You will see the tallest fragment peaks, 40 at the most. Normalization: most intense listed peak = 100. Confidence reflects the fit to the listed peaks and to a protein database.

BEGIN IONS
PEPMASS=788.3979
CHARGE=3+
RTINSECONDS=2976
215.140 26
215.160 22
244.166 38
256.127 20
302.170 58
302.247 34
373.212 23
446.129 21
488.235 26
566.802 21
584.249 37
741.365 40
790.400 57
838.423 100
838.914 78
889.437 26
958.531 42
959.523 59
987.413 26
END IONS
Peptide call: TK[+72.0211]ADVTPPPDGSTTHNLEVSPK
Certainty: tentative, 40%
Alternative assignments: none close
Matched peaks:
  244.166 y2
  741.365 y14²⁺
  838.423 y16²⁺
  302.170 b2
  373.212 b3
  488.235 b4

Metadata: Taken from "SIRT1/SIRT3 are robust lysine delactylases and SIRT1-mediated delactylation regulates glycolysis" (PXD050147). Sample origin: Homo sapiens. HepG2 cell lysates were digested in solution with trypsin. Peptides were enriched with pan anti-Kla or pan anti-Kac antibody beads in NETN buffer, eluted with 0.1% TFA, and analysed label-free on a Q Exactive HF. Proteolysis: trypsin. The mass spectrometer used was Q Exactive HF, with HCD as the fragmentation method.